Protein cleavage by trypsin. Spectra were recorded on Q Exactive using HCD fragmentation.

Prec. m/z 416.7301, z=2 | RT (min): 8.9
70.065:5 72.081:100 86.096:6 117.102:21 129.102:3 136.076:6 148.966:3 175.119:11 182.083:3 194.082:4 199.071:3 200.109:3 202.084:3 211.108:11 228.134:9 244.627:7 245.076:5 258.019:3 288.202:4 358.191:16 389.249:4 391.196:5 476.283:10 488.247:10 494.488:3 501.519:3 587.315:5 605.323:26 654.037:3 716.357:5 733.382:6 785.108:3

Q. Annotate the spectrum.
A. [(72.08, "V immonium"), (86.10, "L/I immonium"), (175.12, "y(1)+"), (211.11, "b(2)-NH3+"), (228.13, "b(2)+"), (288.20, "y(2)+"), (358.19, "y(6)-H2O++"), (389.25, "y(3)+"), (476.28, "y(4)+"), (587.32, "y(5)-H2O+"), (605.32, "y(5)+"), (716.36, "y(6)-NH3+"), (733.38, "y(6)+")]

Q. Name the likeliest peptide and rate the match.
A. VQESTLR
Conf.: very high, 99%

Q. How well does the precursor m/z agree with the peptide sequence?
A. Expected m/z 416.7298; deviation +0.7 ppm.